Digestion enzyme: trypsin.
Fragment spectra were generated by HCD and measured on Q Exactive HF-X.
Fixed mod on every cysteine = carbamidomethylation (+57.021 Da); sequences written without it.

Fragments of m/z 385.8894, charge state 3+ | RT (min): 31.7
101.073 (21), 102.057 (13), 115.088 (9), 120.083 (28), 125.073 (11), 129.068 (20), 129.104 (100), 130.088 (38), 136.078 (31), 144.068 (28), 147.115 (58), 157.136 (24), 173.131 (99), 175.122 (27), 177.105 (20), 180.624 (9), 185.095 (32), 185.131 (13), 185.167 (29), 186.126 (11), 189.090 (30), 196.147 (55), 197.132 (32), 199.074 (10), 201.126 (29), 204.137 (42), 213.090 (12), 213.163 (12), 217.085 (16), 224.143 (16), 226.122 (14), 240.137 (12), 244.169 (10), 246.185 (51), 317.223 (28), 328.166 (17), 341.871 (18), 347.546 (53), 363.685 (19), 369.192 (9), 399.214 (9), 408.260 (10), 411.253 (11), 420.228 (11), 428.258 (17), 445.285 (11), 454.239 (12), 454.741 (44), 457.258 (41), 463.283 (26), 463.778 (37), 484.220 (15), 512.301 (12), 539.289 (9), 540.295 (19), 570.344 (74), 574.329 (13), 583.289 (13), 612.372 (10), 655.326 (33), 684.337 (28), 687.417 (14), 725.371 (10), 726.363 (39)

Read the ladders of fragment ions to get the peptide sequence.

The 3+ precursor at m/z 385.8894 corresponds to a neutral mass of 1154.646 Da.

y series, C-terminal residue first, counted from water plus a proton (19.018):
y1 147.115: +128.097 = K
y2 204.137: +57.022 = G
y3 317.223: +113.086 = L/I
y4 445.285: +128.062 = Q
y5 574.329: +129.044 = E
y6 687.417: +113.088 = L/I
Remainder from the last y ion to MH+: 468.24 = a gap, left open

Result: [468.24]LEQLGK, incomplete where a mass is shown. L = Leu or Ile.

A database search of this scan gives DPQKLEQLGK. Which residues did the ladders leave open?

- DPQK: calculated 468.233, observed 468.24
Peptide mass: 1154.630 Da (calculated).

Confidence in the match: 0.99
Assignments: 147.115 [y1+] | 204.137 [y2+] | 317.223 [y3+] | 445.285 [y4+] | 574.329 [y5+] | 687.417 [y6+] | 408.260 [y7++] | 347.546 [y9+++] | 213.090 [b2+] | 420.228 [b7++] | 129.104 [y1-H2O+] | 130.088 [y1-NH3+] | 186.126 [y2-H2O+] | 428.258 [y4-NH3+] | 463.283 [y8-H2O++] | 463.778 [y8-NH3++] | 512.301 [y9-NH3++] | 226.122 [b4-H2O++] | 185.095 [a2+] | 101.073 [imm Q] | 102.057 [imm E]